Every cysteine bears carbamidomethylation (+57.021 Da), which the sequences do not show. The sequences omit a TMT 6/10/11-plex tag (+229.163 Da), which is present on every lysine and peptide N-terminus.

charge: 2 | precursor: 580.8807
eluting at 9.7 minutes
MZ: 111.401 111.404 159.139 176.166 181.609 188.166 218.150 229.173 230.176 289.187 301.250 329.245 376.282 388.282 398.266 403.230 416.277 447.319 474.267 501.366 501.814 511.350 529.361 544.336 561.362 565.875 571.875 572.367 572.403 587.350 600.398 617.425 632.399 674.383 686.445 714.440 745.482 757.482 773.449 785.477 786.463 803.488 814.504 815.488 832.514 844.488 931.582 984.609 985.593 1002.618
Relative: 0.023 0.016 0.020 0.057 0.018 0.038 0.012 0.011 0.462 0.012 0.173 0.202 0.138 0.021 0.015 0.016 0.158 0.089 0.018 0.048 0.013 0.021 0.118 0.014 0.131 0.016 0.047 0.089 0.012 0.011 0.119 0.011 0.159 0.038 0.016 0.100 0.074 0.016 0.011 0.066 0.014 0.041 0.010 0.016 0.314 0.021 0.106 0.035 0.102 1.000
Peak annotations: 832.514 y6 | 329.245 b1 | 301.250 a1 | 632.399 y4 | 416.277 b2 | 376.282 y1 | 561.362 y3 | 600.398 b4 | 529.361 b3 | 714.440 b5 | 447.319 y2 | 572.367 p-NH3^2+ | 745.482 y5 | 785.477 b6 | 501.366 a3 | 571.875 p-H2O^2+ | 388.282 a2 | 511.350 b3-H2O | 815.488 y6-NH3 | 686.445 a5 | 757.482 a6 | 398.266 b2-H2O | 544.336 y3-NH3 | 572.403 a4 | 814.504 y6-H2O
Sequence: VSLANAK 99%
Mods: only the fixed ones
Elemental formula: C46[13C]8H95N11[15N]2O14
Monoisotopic mass: 1159.7331 Da
Precursor mass error: +11.9 ppm
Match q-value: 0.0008
Protein's organism: Escherichia coli
Observed mass: 1159.747 Da
Residues the ladder does not order: none

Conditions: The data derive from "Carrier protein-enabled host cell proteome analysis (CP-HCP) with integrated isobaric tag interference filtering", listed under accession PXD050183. The biological source of the sample is Escherichia coli. Sample conditions: strain: DH5-alpha; material: cell lysate digest; medium: LB broth. For digestion, trypsin was used. Fragmentation was carried out by HCD, with Orbitrap Fusion as the instrument.